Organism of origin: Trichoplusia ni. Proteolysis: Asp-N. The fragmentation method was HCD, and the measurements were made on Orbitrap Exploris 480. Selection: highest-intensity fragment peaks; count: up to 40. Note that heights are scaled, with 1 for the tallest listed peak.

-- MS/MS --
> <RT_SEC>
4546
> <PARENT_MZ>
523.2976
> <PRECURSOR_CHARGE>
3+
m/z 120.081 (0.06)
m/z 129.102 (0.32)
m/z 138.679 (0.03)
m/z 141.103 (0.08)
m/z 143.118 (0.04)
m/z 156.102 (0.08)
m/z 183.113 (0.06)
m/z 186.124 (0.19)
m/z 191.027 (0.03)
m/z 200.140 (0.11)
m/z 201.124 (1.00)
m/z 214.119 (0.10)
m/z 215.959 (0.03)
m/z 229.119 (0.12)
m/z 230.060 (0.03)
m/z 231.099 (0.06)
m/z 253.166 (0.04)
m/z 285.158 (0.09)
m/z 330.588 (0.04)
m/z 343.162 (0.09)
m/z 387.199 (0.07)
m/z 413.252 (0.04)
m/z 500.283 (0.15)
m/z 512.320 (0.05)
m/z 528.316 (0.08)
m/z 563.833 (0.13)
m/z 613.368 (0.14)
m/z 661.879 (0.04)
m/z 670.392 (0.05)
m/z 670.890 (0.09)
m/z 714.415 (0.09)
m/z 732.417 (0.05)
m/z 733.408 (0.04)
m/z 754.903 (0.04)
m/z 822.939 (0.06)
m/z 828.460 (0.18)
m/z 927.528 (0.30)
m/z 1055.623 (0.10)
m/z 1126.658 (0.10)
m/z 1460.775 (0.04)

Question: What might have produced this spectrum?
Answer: DINVAKVNTLIRPD
Confidence: 99%

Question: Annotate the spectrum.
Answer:
| m/z | ion |
|---|---|
| 186.124 | internal NV-CO |
| 200.140 | internal AK |
| 201.124 | a2 |
| 214.119 | internal NV |
| 229.119 | b2 |
| 231.099 | y2 |
| 285.158 | internal NVA |
| 343.162 | b3 |
| 387.199 | y3 |
| 413.252 | internal NVAK |
| 500.283 | y4 |
| 528.316 | y9(2+) |
| 563.833 | y10(2+) |
| 613.368 | y5 |
| 661.879 | y12-NH3(2+) |
| 670.392 | y12(2+) |
| 714.415 | y6 |
| 828.460 | y7 |
| 927.528 | y8 |
| 1055.623 | y9 |
| 1126.658 | y10 |